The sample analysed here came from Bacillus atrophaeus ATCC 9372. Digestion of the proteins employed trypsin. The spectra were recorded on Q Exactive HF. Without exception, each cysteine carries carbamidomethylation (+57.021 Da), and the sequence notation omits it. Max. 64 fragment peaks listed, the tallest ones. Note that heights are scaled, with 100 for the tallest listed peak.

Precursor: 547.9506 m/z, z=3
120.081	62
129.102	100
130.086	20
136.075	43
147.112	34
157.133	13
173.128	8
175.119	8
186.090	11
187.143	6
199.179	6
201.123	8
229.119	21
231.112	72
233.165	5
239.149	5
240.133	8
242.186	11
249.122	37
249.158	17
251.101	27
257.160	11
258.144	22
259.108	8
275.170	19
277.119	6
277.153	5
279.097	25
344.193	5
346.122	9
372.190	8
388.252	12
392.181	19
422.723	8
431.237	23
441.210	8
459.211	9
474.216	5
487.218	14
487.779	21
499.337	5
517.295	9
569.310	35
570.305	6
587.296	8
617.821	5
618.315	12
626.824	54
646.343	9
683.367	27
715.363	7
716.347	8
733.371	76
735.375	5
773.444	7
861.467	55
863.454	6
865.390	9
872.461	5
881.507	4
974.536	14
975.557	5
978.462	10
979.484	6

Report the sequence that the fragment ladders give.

The precursor ion at m/z 547.9506 carries charge 3+, so its neutral mass is 1640.830 Da.

y series, C-terminal residue first, counted from water plus a proton (19.018):
y1 147.112: +128.094 = K
y2 275.170: +128.058 = Q
y3 388.252: +113.082 = L/I
y4 517.295: +129.043 = E
y5 646.343: +129.048 = E
y6 733.371: +87.028 = S
y7 861.467: +128.096 = K
y8 974.536: +113.069 = L/I
Step from the final y ion to the whole peptide (MH+): 667.30 = a stretch of undetermined residues

The steps fix {667.30}LKSEELQK, where a mass stands for residues that they leave open. Read L as L or I.

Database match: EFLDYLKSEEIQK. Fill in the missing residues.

667.30: EFLDY, 667.285 by calculation
Calculated mass 1640.830 Da; observed 1640.830 Da.

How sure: very strong
Ions assigned:
y1	147.112
y2	275.170
y3	388.252
y4	517.295
y5	646.343
y6	733.371
y7	861.467
y7++	431.237
y8	974.536
y8++	487.779
y9++	569.310
y10++	626.824
y11++	683.367
b2	277.119
y1-H2O	129.102
y1-NH3	130.086
y2-H2O	257.160
y2-NH3	258.144
y6-H2O	715.363
y6-NH3	716.347
y7-NH3++	422.723
y10-H2O++	617.821
y10-NH3++	618.315
b2-H2O	259.108
b3-H2O	372.190
b4-H2O	487.218
b8-NH3	979.484
a2	249.122
LD-CO internal	201.123
LD internal	229.119
LK internal	242.186
YL-CO internal	249.158
DY-CO internal	251.101
YL internal	277.153
DY internal	279.097
SEE internal	346.122
LDY internal	392.181
SEEI internal	459.211
KSEE internal	474.216
immonium F	120.081
immonium Y	136.075